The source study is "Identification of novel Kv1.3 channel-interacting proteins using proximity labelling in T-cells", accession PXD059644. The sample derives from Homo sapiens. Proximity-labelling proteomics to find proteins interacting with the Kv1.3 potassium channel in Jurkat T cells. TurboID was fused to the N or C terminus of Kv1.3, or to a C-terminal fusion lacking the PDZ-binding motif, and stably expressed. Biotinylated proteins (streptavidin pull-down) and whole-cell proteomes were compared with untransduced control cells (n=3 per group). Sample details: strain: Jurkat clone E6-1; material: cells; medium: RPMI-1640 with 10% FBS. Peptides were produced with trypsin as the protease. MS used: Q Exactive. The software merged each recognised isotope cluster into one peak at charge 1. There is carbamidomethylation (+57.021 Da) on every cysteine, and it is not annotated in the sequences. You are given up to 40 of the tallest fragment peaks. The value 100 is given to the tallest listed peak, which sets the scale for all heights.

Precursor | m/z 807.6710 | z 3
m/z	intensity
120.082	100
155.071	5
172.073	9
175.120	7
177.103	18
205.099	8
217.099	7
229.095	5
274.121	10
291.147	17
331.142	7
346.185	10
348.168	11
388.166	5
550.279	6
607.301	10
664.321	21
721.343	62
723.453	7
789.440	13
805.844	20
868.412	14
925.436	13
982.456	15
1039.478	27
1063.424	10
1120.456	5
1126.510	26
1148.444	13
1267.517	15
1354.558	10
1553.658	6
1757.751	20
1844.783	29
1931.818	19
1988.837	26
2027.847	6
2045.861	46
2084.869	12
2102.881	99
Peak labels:
mz,ion
175.120,y1
172.073,b3
229.095,b4
120.082,immonium F
Top candidate: GGGGGGGGGGGGGGGGAGAGGGSDFGCSAAAPR, 0.60
Precursor neutral mass: 2419.991 Da